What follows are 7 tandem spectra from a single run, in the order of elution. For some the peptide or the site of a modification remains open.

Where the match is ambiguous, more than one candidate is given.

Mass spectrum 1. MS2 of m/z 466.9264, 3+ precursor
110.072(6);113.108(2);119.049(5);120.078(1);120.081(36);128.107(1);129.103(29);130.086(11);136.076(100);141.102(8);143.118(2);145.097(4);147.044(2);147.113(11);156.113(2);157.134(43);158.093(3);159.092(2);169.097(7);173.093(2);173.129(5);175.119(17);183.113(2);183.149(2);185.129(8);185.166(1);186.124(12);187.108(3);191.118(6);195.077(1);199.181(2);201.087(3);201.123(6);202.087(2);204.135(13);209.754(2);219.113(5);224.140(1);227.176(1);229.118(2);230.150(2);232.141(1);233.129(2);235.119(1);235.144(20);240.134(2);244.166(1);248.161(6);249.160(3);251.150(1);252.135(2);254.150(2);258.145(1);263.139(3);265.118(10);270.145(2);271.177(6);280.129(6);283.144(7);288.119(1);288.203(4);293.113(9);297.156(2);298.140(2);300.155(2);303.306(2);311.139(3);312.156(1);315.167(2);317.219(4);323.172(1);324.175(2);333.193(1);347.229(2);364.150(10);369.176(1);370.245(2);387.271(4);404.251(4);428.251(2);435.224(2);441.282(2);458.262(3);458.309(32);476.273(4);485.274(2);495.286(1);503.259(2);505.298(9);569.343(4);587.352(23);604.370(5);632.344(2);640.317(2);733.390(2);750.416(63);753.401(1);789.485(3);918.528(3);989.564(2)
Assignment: VYFAEK(cam)VTSLGK
Match confidence: moderate, 75%
Assigned peaks: 147.113 -> y(1)+; 204.135 -> y(2)+; 317.219 -> y(3)+; 404.251 -> y(4)+; 505.298 -> y(5)+; 604.370 -> y(6)+; 789.485 -> y(7)+; 918.528 -> y(8)+; 989.564 -> y(9)+; 495.286 -> y(9)++; 263.139 -> b(2)+; 129.103 -> y(1)-H2O+; 130.086 -> y(1)-NH3+; 186.124 -> y(2)-H2O+; 187.108 -> y(2)-NH3+; 235.144 -> a(2)+; 240.134 -> SLG-H2O internal; 258.145 -> SLG internal; 485.274 -> AEK(cam)V internal; 120.081 -> imm(F); 136.076 -> imm(Y)

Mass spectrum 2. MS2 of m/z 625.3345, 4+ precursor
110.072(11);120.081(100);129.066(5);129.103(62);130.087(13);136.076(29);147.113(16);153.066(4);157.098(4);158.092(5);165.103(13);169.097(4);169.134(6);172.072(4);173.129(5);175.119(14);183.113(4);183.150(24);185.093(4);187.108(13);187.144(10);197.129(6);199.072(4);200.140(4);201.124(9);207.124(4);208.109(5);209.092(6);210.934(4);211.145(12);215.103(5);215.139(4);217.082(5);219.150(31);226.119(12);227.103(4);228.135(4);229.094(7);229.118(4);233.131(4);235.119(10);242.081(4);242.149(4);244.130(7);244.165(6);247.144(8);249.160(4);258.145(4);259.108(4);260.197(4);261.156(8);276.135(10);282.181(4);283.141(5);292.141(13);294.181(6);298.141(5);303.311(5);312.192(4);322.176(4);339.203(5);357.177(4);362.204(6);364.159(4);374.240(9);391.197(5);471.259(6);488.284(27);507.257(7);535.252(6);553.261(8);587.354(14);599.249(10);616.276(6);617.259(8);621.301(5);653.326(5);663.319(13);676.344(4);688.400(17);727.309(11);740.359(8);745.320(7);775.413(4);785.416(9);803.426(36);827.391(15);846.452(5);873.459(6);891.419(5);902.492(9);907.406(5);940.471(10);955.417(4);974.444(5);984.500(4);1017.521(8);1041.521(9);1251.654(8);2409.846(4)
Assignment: VFQPLPHENK(cam)PLTLSSYQTNK
Match confidence: weak, 40%
Competing matches: VFQPLPH(cam)ENKPLTLSSYQTNK (very weak, 25%)
These differ only in where the modification sits.
Assigned peaks, assuming the first: 147.113 -> y(1)+; 261.156 -> y(2)+; 362.204 -> y(3)+; 653.326 -> y(5)+; 740.359 -> y(6)+; 827.391 -> y(7)+; 940.471 -> y(8)+; 1041.521 -> y(9)+; 1251.654 -> y(11)+; 247.144 -> b(2)+; 129.103 -> y(1)-H2O+; 130.087 -> y(1)-NH3+; 244.130 -> y(2)-NH3+; 219.150 -> a(2)+; 294.181 -> PLT-H2O internal; 312.192 -> PLT internal; 339.203 -> QPL internal; 364.159 -> PHE internal; 663.319 -> PHENK(cam) internal; 110.072 -> imm(H); 120.081 -> imm(F); 136.076 -> imm(Y)

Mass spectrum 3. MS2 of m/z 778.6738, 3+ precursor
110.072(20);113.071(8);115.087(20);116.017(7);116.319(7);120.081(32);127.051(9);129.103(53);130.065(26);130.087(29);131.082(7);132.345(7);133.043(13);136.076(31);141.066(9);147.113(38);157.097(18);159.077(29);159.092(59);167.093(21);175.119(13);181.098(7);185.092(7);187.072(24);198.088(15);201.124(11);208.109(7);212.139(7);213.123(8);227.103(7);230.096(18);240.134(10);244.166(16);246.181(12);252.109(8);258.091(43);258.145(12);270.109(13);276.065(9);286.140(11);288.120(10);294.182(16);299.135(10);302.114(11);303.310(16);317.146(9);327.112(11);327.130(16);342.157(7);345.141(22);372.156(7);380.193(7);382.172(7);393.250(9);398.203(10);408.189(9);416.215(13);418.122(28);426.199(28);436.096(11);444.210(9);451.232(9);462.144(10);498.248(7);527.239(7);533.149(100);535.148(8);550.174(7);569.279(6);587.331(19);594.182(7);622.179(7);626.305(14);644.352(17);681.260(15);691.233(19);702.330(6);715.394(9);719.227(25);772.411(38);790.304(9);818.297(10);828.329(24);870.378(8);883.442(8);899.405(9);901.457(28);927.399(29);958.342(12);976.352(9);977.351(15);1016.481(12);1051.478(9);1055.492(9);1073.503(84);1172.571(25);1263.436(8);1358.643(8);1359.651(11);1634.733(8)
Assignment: VGTGEPC(cam)C(cam)DWVGDEGAGH(cam)FVK
Match confidence: strong, 90%
From protein: 6-phosphogluconate dehydrogenase, decarboxylating (Pgd, Q9DCD0)
Assigned peaks: 147.113 -> y(1)+; 246.181 -> y(2)+; 393.250 -> y(3)+; 587.331 -> y(4)+; 644.352 -> y(5)+; 715.394 -> y(6)+; 772.411 -> y(7)+; 901.457 -> y(8)+; 451.232 -> y(8)++; 1016.481 -> y(9)+; 1073.503 -> y(10)+; 1172.571 -> y(11)+; 1358.643 -> y(12)+; 157.097 -> b(2)+; 258.145 -> b(3)+; 444.210 -> b(5)+; 976.352 -> b(9)+; 130.087 -> y(1)-NH3+; 883.442 -> y(8)-H2O+; 1055.492 -> y(10)-H2O+; 240.134 -> b(3)-H2O+; 426.199 -> b(5)-H2O+; 958.342 -> b(9)-H2O+; 129.103 -> a(2)+; 416.215 -> a(5)+; 270.109 -> TGE-H2O internal; 288.120 -> TGE internal; 345.141 -> GTGE internal; 418.122 -> PC(cam)C(cam) internal; 436.096 -> C(cam)C(cam)D internal; 462.144 -> C(cam)DW internal; 498.248 -> GH(cam)FV internal; 533.149 -> PC(cam)C(cam)D internal; 622.179 -> C(cam)C(cam)DW internal; 719.227 -> PC(cam)C(cam)DW internal; 818.297 -> PC(cam)C(cam)DWV internal; 110.072 -> imm(H); 120.081 -> imm(F); 133.043 -> imm(C(cam)); 159.092 -> imm(W); 1359.651 -> y(12)+ M+1

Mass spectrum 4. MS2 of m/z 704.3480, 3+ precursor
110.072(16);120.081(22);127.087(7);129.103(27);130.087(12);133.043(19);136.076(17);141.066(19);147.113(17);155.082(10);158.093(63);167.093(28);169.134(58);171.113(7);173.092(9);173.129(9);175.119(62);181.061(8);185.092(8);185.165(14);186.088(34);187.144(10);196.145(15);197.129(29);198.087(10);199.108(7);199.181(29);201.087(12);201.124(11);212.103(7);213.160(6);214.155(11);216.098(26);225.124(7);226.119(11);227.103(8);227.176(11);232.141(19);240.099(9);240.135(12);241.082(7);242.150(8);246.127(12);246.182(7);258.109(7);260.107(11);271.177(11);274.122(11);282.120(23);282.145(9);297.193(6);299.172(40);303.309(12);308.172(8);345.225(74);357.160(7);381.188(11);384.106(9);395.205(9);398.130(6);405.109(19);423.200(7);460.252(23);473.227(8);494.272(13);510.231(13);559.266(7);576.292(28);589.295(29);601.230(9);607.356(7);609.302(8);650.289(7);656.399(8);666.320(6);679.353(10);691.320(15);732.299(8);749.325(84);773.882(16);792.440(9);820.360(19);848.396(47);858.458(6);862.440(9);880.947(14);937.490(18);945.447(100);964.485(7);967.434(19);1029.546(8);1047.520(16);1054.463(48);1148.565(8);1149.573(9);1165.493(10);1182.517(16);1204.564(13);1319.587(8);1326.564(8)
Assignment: NALVSH(cam)LDGTTPVC(cam)EDIGR
Match confidence: moderate, 70%
Assigned peaks: 175.119 -> y(1)+; 232.141 -> y(2)+; 345.225 -> y(3)+; 460.252 -> y(4)+; 589.295 -> y(5)+; 749.325 -> y(6)+; 848.396 -> y(7)+; 945.447 -> y(8)+; 473.227 -> y(8)++; 1204.564 -> y(11)+; 1319.587 -> y(12)+; 186.088 -> b(2)+; 299.172 -> b(3)+; 679.353 -> b(6)+; 792.440 -> b(7)+; 964.485 -> b(9)+; 732.299 -> y(6)-NH3+; 282.145 -> b(3)-NH3+; 1047.520 -> b(10)-H2O+; 1148.565 -> b(11)-H2O+; 158.093 -> a(2)+; 271.177 -> a(3)+; 169.134 -> PV-CO internal; 171.113 -> IG internal; 185.165 -> LV-CO internal; 197.129 -> PV internal; 199.108 -> TP internal; 213.160 -> LV internal; 260.107 -> VC(cam) internal; 282.120 -> SH(cam) internal; 308.172 -> H(cam)L internal; 357.160 -> PVC(cam) internal; 381.188 -> VSH(cam) internal; 395.205 -> SH(cam)L internal; 405.109 -> C(cam)ED internal; 423.200 -> H(cam)LD internal; 494.272 -> LVSH(cam) internal; 510.231 -> SH(cam)LD internal; 601.230 -> PVC(cam)ED internal; 110.072 -> imm(H); 133.043 -> imm(C(cam)); 1149.573 -> b(11)-H2O+ M+1

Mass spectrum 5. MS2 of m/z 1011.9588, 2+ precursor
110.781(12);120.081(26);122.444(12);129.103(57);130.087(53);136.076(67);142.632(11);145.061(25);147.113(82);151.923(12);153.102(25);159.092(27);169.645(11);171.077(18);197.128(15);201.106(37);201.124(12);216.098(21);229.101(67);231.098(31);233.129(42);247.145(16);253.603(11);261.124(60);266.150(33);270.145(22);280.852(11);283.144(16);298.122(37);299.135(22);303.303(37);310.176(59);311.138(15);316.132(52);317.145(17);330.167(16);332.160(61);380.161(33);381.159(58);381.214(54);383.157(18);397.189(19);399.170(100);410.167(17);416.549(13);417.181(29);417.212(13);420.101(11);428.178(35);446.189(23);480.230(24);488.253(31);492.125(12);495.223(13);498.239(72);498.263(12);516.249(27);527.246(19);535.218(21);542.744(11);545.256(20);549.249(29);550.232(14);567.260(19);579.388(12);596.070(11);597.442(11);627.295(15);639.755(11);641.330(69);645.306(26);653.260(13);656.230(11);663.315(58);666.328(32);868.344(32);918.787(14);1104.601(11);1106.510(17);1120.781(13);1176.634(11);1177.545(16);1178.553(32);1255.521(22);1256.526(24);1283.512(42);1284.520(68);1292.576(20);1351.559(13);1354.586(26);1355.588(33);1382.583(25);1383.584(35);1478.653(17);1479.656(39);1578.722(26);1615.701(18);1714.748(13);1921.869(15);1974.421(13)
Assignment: SGATEVWDASQEVPYAYK + a sodium ion in place of a proton (+21.982 Da) (site open)
Match confidence: strong, 90%
From protein: Acidic mammalian chitinase (Chia, Q91XA9)
Assigned peaks: 147.113 -> y(1)+; 310.176 -> y(2)+; 381.214 -> y(3)+; 641.330 -> y(5)+; 1106.510 -> y(9)+; 1177.545 -> y(10)+; 1292.576 -> y(11)+; 1478.653 -> y(12)+; 145.061 -> b(2)+; 216.098 -> b(3)+; 317.145 -> b(4)+; 446.189 -> b(5)+; 545.256 -> b(6)+; 1283.512 -> b(12)+; 1382.583 -> b(13)+; 129.103 -> y(1)-H2O+; 130.087 -> y(1)-NH3+; 299.135 -> b(4)-H2O+; 428.178 -> b(5)-H2O+; 527.246 -> b(6)-H2O+; 1255.521 -> a(12)+; 1354.586 -> a(13)+; 330.167 -> TEV internal; 332.160 -> PYA internal; 495.223 -> PYAY internal; 516.249 -> TEVW internal; 136.076 -> imm(Y); 159.092 -> imm(W); 1256.526 -> a(12)+ M+1; 1355.588 -> a(13)+ M+1; 1383.584 -> b(13)+ M+1

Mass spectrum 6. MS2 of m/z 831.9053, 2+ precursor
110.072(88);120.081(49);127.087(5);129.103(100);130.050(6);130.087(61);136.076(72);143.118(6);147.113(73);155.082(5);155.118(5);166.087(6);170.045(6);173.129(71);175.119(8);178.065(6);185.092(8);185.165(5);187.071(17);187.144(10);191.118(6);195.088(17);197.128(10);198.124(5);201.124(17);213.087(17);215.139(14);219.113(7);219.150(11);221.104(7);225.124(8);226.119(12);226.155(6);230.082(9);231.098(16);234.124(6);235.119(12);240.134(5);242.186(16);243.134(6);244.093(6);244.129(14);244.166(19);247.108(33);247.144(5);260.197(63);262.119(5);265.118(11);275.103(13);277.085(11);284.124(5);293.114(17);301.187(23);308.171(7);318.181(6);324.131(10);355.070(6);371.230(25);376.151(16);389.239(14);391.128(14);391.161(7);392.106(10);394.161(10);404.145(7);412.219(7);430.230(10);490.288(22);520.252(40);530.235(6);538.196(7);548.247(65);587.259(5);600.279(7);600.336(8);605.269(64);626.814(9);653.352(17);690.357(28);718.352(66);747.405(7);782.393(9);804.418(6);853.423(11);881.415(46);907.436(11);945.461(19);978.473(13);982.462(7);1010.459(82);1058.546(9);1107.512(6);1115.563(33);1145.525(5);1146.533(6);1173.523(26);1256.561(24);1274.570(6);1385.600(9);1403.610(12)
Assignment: ELGE(-h2o)HGLYEYTELK
Match confidence: moderate, 80%
Competing matches: E(-h2o)LGEHGLYEYTELK (very weak, 10%)
These differ only in where the modification sits.
Assigned peaks, assuming the first: 147.113 -> y(1)+; 260.197 -> y(2)+; 389.239 -> y(3)+; 490.288 -> y(4)+; 653.352 -> y(5)+; 782.393 -> y(6)+; 945.461 -> y(7)+; 1058.546 -> y(8)+; 1115.563 -> y(9)+; 626.814 -> y(10)++; 243.134 -> b(2)+; 548.247 -> b(5)+; 605.269 -> b(6)+; 718.352 -> b(7)+; 881.415 -> b(8)+; 1010.459 -> b(9)+; 1173.523 -> b(10)+; 587.259 -> b(10)++; 1274.570 -> b(11)+; 1403.610 -> b(12)+; 129.103 -> y(1)-H2O+; 130.087 -> y(1)-NH3+; 242.186 -> y(2)-H2O+; 371.230 -> y(3)-H2O+; 225.124 -> b(2)-H2O+; 530.235 -> b(5)-H2O+; 1256.561 -> b(11)-H2O+; 1385.600 -> b(12)-H2O+; 215.139 -> a(2)+; 520.252 -> a(5)+; 690.357 -> a(7)+; 853.423 -> a(8)+; 982.462 -> a(9)+; 1145.525 -> a(10)+; 195.088 -> HG internal; 213.087 -> TE-H2O internal; 231.098 -> TE internal; 247.108 -> YT-H2O internal; 265.118 -> YT internal; 275.103 -> YE-H2O internal; 293.114 -> YE internal; 308.171 -> HGL internal; 376.151 -> EYT-H2O internal; 394.161 -> EYT internal; 110.072 -> imm(H); 136.076 -> imm(Y); 1146.533 -> a(10)+ M+1

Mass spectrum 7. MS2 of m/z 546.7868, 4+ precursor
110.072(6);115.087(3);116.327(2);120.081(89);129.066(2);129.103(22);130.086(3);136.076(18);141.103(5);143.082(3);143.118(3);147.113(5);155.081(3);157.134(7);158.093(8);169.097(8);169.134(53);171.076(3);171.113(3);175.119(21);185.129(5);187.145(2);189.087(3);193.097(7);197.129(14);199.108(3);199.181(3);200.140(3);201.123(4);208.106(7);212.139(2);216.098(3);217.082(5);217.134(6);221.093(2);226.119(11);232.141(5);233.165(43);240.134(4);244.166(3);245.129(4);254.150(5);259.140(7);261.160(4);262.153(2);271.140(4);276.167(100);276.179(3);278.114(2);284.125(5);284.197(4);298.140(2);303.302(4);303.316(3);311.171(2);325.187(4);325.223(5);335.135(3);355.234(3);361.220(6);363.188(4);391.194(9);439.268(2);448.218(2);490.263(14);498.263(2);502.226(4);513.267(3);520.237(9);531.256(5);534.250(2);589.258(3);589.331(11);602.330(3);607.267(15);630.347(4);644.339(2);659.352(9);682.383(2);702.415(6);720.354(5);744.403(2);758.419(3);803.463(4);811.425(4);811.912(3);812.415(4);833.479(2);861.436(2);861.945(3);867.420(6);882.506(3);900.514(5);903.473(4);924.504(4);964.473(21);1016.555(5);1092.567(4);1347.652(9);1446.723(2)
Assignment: (cam)-LFPVGYNLMKPFLSEDTR
Match confidence: very weak, 30%
Competing matches: LFPVGYNLMK(cam)PFLSEDTR (very weak, 15%); LFPVGYNLM(cam)KPFLSEDTR (very weak, 15%)
These differ only in where the modification sits.
Assigned peaks, assuming the first: 175.119 -> y(1)+; 276.167 -> y(2)+; 391.194 -> y(3)+; 520.237 -> y(4)+; 607.267 -> y(5)+; 720.354 -> y(6)+; 867.420 -> y(7)+; 964.473 -> y(8)+; 171.113 -> b(1)+; 659.352 -> b(11)++; 158.093 -> y(1)-NH3+; 259.140 -> y(2)-NH3+; 502.226 -> y(4)-H2O+; 589.258 -> y(5)-H2O+; 143.118 -> a(1)+; 1092.567 -> precursor++; 169.134 -> PV-CO internal; 189.087 -> SE-CO internal; 193.097 -> GY-CO internal; 197.129 -> PV internal; 201.123 -> LS internal; 217.082 -> SE internal; 217.134 -> FP-CO internal; 221.093 -> GY internal; 233.165 -> FL-CO internal; 245.129 -> FP internal; 254.150 -> PVG internal; 261.160 -> FL internal; 278.114 -> YN internal; 335.135 -> GYN internal; 448.218 -> GYNL internal; 531.256 -> PVGYN internal; 644.339 -> PVGYNL internal; 120.081 -> imm(F); 136.076 -> imm(Y)

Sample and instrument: The sample was prepared from Mus musculus. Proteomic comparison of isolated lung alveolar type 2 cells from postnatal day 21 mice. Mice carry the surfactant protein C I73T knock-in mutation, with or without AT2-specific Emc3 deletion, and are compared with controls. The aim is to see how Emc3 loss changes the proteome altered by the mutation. Recorded for this sample: strain: C57BL/6J; material: isolated lung alveolar type 2 cells; genotype: wild type (WT/CreERT). Protein cleavage by trypsin. The mass spectrometer used was Q Exactive HF, with HCD as the fragmentation method.